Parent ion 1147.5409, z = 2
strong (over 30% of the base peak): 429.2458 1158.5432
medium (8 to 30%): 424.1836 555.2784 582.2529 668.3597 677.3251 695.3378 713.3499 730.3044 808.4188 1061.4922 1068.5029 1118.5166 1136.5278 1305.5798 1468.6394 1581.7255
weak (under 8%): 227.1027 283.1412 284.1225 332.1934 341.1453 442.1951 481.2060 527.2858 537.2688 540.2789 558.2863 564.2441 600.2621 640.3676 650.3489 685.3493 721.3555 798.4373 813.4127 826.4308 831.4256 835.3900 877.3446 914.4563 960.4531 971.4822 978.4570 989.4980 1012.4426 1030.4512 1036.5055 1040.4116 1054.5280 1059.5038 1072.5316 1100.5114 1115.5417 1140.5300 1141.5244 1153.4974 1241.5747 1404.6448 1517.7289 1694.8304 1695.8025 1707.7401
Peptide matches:
- SAPEGGTIIYM[+15.9949]PPENYEPGQK	almost certain
Mods: oxidation on M11
Chemical formula: C101H152N24O35S
Calculated mass: 2293.0573 Da
Explained intensity: 84%
Backbone bonds with an ion: 13 of 20
Species: Homo sapiens
Measured neutral mass: 2293.067 Da
Peak assignments:
mz,ion
227.10,int PE
283.14,int PGQ
284.12,int PEG
332.19,y3
341.15,int PEN
424.18,b5-H2O
429.25,y4
442.20,b5
481.21,b6-H2O
540.28,y5-H2O
555.28,int PEGGTI
558.29,y5
582.25,b7-H2O
600.26,b7
685.35,a8
695.34,b8-H2O
713.35,b8
721.36,y6
730.30,int PPENYE
798.44,a9
808.42,b9-H2O
826.43,b9
835.39,y7
971.48,b10-H2O
989.50,b10
1036.51,y19-CH4SO^2+
1059.50,y19-H2O^2+
1061.49,y9
1068.50,y19^2+
1072.53,b11-CH4SO
1115.54,prec-CH4SO^2+
1118.52,b11-H2O
1136.53,b11
1140.53,y10-H2O
1141.52,y10-NH3
1158.54,y10
1241.57,y11-CH4SO
1305.58,y11
1404.64,y12-CH4SO
1468.64,y12
1517.73,y13-CH4SO
1581.73,y13
1694.83,y14

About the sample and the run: Sample organism: Homo sapiens. Proteolysis: trypsin. Fragmentation = HCD.